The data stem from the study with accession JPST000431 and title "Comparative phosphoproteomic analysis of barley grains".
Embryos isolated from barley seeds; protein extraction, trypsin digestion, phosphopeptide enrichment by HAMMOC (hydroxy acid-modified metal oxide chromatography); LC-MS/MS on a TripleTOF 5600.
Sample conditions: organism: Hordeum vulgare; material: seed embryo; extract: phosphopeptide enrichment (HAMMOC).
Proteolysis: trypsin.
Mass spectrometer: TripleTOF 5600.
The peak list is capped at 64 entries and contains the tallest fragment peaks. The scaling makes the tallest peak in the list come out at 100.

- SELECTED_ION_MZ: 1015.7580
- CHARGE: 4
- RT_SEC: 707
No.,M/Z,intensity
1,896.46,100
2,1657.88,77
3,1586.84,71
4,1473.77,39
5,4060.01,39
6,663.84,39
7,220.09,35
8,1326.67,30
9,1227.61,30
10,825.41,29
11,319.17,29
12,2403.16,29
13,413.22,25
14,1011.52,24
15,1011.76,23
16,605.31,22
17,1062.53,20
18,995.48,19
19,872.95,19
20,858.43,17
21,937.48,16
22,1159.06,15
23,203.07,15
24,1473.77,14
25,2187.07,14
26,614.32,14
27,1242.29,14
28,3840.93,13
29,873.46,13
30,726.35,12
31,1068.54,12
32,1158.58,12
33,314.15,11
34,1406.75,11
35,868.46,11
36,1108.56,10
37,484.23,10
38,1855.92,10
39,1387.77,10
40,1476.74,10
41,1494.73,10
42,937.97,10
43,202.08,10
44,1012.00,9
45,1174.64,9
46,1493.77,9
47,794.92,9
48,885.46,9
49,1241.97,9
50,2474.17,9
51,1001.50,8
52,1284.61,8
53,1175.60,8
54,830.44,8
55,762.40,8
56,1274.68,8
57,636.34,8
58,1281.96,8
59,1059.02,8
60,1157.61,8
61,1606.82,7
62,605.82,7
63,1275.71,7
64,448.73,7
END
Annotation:
ion	m/z
y2 +NS	220.09
y3 +V	319.17
y9	858.43
y10 +H	995.48
y11 +L	1108.56
y14 +GQI	1406.75
y15 +S	1493.77
y16 +I	1606.82
y17++ +Y	885.46
y21	2187.07
y22++ +E	1158.58
y23 +S	2403.16
y24 +A	2474.17
b4	413.22
b7 +PSE	726.35
b8 +V	825.41
b9 +A	896.46
b9++	448.73
b12 +PSF	1227.61
b12++	614.32
b13 +V	1326.67
b13++	663.84
b14 +F	1473.77
b15 +L	1586.84
b16 +A	1657.88
b17++ +S	872.95
b18++ +E	937.48
b19++ +Q	1001.50
b20++ +D	1059.02
b28++	1476.74
b37	3840.93
y2-H2O	202.08
y2-NH3	203.07
y16-H2O++	794.92
b11-H2O	1062.53
b12-H2O++	605.31
b18-H2O	1855.92
a9	868.46
precursor-NH3++++	1011.52
precursor	4060.01
Match: RAGQPSEVAPSFVFLASEQDSSYISGQILHPNGGTIVNS
Chance of being right: 0.99
Close rivals: n/a
Modified residues: none | Elemental formula: C178H275N49O60 | Explained intensity: 79% | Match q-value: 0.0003 | Neutral mass: 4059.003 Da | Residues the ladder does not order: R1-Q4, P5-E7, P10-F12, G26-I28, P31-I36, N38-S39